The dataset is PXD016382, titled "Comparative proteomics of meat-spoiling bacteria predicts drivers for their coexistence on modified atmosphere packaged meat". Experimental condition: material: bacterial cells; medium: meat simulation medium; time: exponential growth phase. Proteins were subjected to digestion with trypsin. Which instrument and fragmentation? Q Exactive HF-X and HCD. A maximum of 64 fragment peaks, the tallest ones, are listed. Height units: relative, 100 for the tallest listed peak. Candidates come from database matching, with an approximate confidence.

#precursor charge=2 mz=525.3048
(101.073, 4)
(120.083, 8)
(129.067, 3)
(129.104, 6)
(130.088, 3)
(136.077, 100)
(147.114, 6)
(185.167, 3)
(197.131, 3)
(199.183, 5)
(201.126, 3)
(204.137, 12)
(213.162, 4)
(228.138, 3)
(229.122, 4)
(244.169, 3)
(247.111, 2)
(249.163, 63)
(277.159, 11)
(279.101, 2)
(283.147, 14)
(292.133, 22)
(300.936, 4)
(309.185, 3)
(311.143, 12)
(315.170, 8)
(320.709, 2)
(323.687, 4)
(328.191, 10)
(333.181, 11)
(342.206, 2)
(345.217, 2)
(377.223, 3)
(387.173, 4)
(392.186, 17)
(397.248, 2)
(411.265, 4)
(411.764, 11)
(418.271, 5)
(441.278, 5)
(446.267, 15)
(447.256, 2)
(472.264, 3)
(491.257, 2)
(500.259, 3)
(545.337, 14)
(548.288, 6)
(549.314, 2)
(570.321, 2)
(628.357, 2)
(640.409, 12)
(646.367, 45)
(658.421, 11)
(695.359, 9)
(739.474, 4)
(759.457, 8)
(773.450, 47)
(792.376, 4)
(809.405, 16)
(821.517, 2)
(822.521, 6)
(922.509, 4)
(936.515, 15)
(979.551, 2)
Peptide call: LYDIVLEGK [99%]
Monoisotopic mass: 1048.5805 Da
Precursor mass error: +13.9 ppm
Share of listed intensity explained: 62%
Measured neutral mass: 1048.595 Da
Stretches of unproven order: none
Fragment ions:
(101.073, 4) [n/a]
(120.083, 8) [n/a]
(129.067, 3) [n/a]
(129.104, 6) [y1-H2O]
(130.088, 3) [y1-NH3]
(136.077, 100) [imm(Y)]
(147.114, 6) [y1]
(185.167, 3) [internal-IV-CO]
(197.131, 3) [n/a]
(199.183, 5) [n/a]
(201.126, 3) [internal-DI-CO]
(204.137, 12) [y2]
(213.162, 4) [internal-IV]
(228.138, 3) [n/a]
(229.122, 4) [internal-DI]
(244.169, 3) [n/a]
(247.111, 2) [n/a]
(249.163, 63) [a2]
(277.159, 11) [b2]
(279.101, 2) [internal-YD]
(283.147, 14) [n/a]
(292.133, 22) [n/a]
(300.936, 4) [n/a]
(309.185, 3) [n/a]
(311.143, 12) [n/a]
(315.170, 8) [y3-H2O]
(320.709, 2) [y6-H2O++]
(323.687, 4) [n/a]
(328.191, 10) [internal-DIV]
(333.181, 11) [y3]
(342.206, 2) [internal-VLE]
(345.217, 2) [n/a]
(377.223, 3) [n/a]
(387.173, 4) [n/a]
(392.186, 17) [b3]
(397.248, 2) [n/a]
(411.265, 4) [n/a]
(411.764, 11) [n/a]
(418.271, 5) [n/a]
(441.278, 5) [internal-DIVL]
(446.267, 15) [y4]
(447.256, 2) [n/a]
(472.264, 3) [n/a]
(491.257, 2) [internal-YDIV]
(500.259, 3) [n/a]
(545.337, 14) [y5]
(548.288, 6) [n/a]
(549.314, 2) [n/a]
(570.321, 2) [n/a]
(628.357, 2) [n/a]
(640.409, 12) [y6-H2O]
(646.367, 45) [n/a]
(658.421, 11) [y6]
(695.359, 9) [n/a]
(739.474, 4) [n/a]
(759.457, 8) [n/a]
(773.450, 47) [y7]
(792.376, 4) [n/a]
(809.405, 16) [n/a]
(821.517, 2) [n/a]
(822.521, 6) [n/a]
(922.509, 4) [n/a]
(936.515, 15) [y8]
(979.551, 2) [n/a]
Apparently also in the isolation window: AGYLPMSALK [z=2] - b2 129.067, b3 292.133, y4 418.271, y5 549.314, y6 646.367, y7 759.457